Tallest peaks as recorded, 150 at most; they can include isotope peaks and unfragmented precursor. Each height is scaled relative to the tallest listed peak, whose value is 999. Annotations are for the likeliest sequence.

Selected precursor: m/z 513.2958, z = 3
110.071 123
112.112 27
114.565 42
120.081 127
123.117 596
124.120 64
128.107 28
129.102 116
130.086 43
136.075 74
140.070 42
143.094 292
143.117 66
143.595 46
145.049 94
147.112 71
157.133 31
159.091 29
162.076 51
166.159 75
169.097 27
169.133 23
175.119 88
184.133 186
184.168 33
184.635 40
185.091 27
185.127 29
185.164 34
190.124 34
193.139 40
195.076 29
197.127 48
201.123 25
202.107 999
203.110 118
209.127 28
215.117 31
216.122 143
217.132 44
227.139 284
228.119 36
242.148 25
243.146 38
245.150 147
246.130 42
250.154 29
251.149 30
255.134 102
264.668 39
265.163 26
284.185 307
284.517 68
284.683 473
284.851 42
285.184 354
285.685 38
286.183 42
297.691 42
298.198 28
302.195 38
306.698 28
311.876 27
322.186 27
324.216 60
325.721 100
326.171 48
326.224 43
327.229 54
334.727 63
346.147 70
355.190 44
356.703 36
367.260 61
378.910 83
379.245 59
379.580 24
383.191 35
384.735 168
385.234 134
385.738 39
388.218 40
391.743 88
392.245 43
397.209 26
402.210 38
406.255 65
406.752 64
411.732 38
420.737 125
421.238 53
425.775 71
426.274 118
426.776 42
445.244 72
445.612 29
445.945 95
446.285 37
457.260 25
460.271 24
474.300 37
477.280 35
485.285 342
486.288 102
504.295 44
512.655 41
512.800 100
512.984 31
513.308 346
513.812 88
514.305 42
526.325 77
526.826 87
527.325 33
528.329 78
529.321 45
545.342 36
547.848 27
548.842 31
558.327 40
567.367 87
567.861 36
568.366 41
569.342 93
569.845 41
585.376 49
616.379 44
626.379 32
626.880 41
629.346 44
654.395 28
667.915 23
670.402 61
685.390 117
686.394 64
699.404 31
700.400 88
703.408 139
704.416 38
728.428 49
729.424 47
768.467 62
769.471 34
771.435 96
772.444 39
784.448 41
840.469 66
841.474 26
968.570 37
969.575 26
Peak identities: 110.071 immonium H; 175.119 y1; 383.191 b4-H2O; 411.732 y8-H2O++; 420.737 y8++; 421.238 y8++ 13C; 474.300 y4; 477.280 y9++; 545.342 y5; 569.342 y11++; 569.845 y11++ 13C; 616.379 y6; 654.395 y13++; 685.390 y7-H2O; 686.394 y7-H2O 13C; 703.408 y7; 704.416 y7 13C; 840.469 y8; 841.474 y8 13C
Best candidate: ETGLLALHSAALVSR [90%]
Molecular formula: C67H116N20O21
Monoisotopic mass: 1536.8624 Da
Explained intensity: 10%
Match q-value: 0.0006
Source protein: ATP-binding cassette sub-family D member 1 (Abcd1, P48410)
Residues: 90-104
Observed mass: 1536.866 Da
Order not shown by the fragments: E1-T2, G3-L4, L5-A6, L12-S14

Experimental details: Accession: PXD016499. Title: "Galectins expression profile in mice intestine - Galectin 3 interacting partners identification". The analysed material came from Mus musculus. Recorded for this sample: strain: C57BL/6; material: jejunum enterocytes. The digesting enzyme was trypsin. Ion dissociation was performed by HCD.